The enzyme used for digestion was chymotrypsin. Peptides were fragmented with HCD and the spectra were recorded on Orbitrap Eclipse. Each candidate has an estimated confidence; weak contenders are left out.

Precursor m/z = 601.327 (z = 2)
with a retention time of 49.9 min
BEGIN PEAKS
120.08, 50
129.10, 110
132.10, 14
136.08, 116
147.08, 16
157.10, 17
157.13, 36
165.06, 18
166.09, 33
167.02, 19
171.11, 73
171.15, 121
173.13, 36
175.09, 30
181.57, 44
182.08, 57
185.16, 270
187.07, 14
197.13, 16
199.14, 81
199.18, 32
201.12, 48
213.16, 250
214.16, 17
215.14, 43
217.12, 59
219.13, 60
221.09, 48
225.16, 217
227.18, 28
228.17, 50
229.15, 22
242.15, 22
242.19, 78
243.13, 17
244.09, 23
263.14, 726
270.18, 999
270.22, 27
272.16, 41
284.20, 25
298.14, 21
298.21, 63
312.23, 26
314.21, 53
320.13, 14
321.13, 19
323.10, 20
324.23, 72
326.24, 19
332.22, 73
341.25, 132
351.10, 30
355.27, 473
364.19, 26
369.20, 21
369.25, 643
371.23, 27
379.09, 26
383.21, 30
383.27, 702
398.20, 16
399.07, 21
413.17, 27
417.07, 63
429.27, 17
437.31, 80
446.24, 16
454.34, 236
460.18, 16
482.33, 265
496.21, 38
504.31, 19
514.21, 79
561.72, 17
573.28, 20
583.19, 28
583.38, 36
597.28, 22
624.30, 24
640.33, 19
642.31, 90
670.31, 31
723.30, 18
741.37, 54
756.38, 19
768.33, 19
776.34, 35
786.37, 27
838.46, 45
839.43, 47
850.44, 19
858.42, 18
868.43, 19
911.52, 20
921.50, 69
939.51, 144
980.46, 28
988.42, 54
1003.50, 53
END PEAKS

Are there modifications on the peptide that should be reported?
No modification to report.

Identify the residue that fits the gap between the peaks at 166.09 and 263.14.
Between the peaks lies a gap of 97.05, matching proline (P), for which the residue mass is 97.05.

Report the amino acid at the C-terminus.
Phenylalanine, symbol F.

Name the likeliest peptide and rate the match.
VVVKPAEDTPF
Reliability: very high

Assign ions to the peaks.
y1 (166.09); y2 (263.14); y3 (364.19); y7 (776.34); y9 (1003.50); b2 (199.14); b3 (298.21); b8 (838.46); b9 (939.51); b9-H2O (921.50); a2 (171.15); a3 (270.22); a9 (911.52); immonium F (120.08)

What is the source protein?
Succinate-semialdehyde dehydrogenase, mitochondrial (ALDH5A1, P51649), residues 225 to 235.

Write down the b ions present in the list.
b2, b3, b8 and b9.